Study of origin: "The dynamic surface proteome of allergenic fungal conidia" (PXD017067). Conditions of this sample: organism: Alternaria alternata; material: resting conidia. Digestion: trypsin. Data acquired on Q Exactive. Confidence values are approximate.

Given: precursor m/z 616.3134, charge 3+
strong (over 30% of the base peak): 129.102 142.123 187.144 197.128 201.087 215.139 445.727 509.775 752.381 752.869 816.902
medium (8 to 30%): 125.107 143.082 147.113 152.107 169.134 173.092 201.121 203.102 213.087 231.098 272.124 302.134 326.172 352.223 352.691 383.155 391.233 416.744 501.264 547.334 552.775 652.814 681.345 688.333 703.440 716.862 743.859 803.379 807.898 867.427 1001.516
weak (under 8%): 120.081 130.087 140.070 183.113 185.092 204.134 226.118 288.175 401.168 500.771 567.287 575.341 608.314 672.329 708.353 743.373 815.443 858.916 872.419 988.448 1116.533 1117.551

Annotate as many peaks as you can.
147.11 y1 | 391.23 y3 | 547.33 y4 | 703.44 y5 | 352.22 y5^2+ | 416.74 y6^2+ | 509.78 y8^2+ | 567.29 y9^2+ | 681.35 y11^2+ | 716.86 y12^2+ | 752.38 y13^2+ | 816.90 y14^2+ | 867.43 y15^2+ | 215.14 b2 | 129.10 y1-18 | 130.09 y1-17 | 1001.52 y8-17 | 500.77 y8-18^2+ | 501.26 y8-17^2+ | 1116.53 y9-17 | 608.31 y10-17^2+ | 708.35 y12-17^2+ | 743.37 y13-18^2+ | 807.90 y14-18^2+ | 858.92 y15-17^2+ | 197.13 b2-18 | 326.17 b3-18 | 187.14 a2 | 143.08 int. AA | 173.09 int. EA-28 | 201.09 int. EA | 203.10 int. TE-28 | 213.09 int. TE-18 | 231.10 int. TE | 272.12 int. EAA | 302.13 int. TEA | 401.17 int. EAAE | 120.08 imm F

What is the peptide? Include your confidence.
1. LTEAAEVDGEERRPFK (prob. 99%)